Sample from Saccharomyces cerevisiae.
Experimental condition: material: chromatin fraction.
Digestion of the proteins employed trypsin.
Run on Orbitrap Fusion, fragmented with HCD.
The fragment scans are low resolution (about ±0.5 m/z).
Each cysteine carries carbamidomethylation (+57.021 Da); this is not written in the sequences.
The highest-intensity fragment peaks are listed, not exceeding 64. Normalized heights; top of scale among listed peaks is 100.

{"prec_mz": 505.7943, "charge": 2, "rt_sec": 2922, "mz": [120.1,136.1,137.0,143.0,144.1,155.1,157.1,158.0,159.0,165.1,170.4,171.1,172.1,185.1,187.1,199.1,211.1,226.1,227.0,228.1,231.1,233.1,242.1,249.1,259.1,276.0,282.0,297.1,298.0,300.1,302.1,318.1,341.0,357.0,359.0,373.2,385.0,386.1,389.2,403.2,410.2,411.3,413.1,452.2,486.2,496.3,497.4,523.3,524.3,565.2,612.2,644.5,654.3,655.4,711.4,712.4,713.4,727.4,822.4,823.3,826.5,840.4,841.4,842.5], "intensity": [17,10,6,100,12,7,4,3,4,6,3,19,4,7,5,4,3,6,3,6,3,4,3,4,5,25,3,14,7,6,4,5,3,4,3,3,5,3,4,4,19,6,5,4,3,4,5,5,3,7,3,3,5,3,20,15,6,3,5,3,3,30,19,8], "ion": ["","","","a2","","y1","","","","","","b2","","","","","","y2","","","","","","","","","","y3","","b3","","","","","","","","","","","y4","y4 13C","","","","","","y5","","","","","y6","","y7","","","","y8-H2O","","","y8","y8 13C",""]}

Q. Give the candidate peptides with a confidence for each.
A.
1) GIEGMILAAK(+8.01)	99%